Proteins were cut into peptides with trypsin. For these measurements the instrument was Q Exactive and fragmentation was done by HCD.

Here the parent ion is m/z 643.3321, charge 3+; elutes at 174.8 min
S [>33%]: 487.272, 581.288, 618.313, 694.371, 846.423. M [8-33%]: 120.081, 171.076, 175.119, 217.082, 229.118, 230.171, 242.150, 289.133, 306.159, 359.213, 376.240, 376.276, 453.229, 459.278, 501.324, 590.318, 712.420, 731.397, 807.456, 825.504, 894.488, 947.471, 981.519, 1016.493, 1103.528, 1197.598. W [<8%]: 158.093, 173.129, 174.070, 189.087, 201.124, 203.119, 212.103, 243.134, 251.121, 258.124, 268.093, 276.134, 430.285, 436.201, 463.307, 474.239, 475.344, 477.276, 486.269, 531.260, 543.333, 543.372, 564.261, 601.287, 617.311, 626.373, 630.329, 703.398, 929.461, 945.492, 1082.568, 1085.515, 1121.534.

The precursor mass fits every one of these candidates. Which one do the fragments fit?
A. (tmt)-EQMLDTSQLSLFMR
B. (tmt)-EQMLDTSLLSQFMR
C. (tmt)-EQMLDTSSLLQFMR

Best fit: C
Totals of matched b and y ions: 13 for A, 14 for B and 17 for C.

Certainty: 0.99
Assignments: imm. F 120.08 | y1-NH3 158.09 | int. TS-H2O 171.08 | int. SL-CO 173.13 | y1 175.12 | int. TS 189.09 | int. SL 201.12 | int. DT 217.08 | int. LD 229.12 | whole tag 230.17 | int. LQ 242.15 | int. QF 276.13 | y2-NH3 289.13 | y2 306.16 | b1 359.21 | y3-NH3 436.20 | y3 453.23 | a2 459.28 | b2 487.27 | y4-NH3 564.26 | y4 581.29 | a3 590.32 | b3-NH3 601.29 | b3 618.31 | y5 694.37 | a4 703.40 | b4 731.40 | y6 807.46 | b5 846.42 | y7 894.49 | b6-H2O 929.46 | b6 947.47 | y8 981.52 | b7-H2O 1016.49 | y9 1082.57 | b8-H2O 1103.53 | b8 1121.53 | y10 1197.60